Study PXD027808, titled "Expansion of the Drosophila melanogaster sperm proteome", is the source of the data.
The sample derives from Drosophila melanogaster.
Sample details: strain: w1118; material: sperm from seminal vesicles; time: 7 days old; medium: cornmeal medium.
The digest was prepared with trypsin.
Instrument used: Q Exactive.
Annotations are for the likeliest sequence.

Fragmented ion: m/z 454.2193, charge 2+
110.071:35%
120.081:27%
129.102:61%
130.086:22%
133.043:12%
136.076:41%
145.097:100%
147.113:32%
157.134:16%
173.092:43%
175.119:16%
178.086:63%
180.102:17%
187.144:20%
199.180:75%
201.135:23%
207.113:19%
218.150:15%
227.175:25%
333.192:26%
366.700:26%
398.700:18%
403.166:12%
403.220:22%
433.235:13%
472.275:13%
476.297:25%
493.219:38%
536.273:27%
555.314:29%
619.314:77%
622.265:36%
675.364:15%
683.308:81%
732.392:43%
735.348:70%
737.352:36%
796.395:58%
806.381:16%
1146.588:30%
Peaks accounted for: 129.102 is y1-H2O, 130.086 is y1-NH3, 133.043 is immonium C(cam), 145.097 is a2, 147.113 is y1, 173.092 is b2, 333.192 is y2, 403.166 is internal LEC[+57.0215], 493.219 is y3, 622.265 is y4, 735.348 is y5, 806.381 is y6
Hits:
#1 TALEC[+57.0215]WK | 0.99
Mass error: -3.2 ppm
Explained intensity: 34%
Bonds covered: 6 of 6
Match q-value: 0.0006
From protein: GH18077p (Dmel\CG6614, Q9VKG0)
Location: 1004-1010
Species: Drosophila melanogaster
Neutral mass: 906.424 Da
Order not shown by the fragments: none